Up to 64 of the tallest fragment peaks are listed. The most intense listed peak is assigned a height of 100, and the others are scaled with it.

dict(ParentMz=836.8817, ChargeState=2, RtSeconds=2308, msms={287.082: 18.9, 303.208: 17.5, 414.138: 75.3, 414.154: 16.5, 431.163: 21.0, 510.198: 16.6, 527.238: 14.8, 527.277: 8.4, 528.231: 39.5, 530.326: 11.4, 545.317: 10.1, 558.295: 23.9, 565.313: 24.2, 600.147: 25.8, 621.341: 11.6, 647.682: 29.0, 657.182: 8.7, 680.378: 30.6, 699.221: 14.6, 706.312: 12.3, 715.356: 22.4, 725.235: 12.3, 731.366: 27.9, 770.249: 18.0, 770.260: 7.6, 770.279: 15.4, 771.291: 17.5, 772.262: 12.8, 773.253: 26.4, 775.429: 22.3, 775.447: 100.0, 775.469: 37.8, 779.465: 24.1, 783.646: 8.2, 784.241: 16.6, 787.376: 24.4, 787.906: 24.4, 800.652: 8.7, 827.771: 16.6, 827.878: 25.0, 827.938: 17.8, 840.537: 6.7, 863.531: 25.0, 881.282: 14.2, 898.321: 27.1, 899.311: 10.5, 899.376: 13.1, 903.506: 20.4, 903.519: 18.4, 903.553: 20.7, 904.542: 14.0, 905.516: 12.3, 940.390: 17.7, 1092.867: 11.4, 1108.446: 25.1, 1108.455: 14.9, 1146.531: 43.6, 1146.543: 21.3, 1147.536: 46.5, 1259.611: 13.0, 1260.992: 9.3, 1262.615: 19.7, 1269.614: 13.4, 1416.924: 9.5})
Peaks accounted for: y6 = 775.447 | b3 = 414.138 | y8 M+1 = 1147.536 | y8 = 1146.531 | b6 = 898.321 | precursor-H2O++ = 827.878 | precursor-H3PO4++ = 787.906 | y4 = 565.313 | y11++ = 715.356 | y7 = 903.506 | a2 = 287.082 | y2 = 303.208 | b8 = 1108.455 | b6-NH3 = 881.282 | y9 = 1259.611 | b5 = 770.260
Leading candidate: Y(ph)AVLY(ph)QPLFDKR (prob. 0.99)
Mods: phosphorylation on Y1 and phosphorylation on Y5 | Elemental formula: C73H111N17O24P2 | Calculated mass: 1671.7463 Da | Precursor mass error: +1.5 ppm | Explained intensity: 37% | Bonds covered: 7 of 11 | Observed mass: 1671.749 Da

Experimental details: Sample from Homo sapiens. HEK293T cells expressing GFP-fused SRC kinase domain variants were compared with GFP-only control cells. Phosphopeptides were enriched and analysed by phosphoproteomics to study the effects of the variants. Experimental condition: strain: HEK293T; material: cell lysate; extract: TiO2 phosphopeptide enrichment. The proteins underwent trypsin digestion.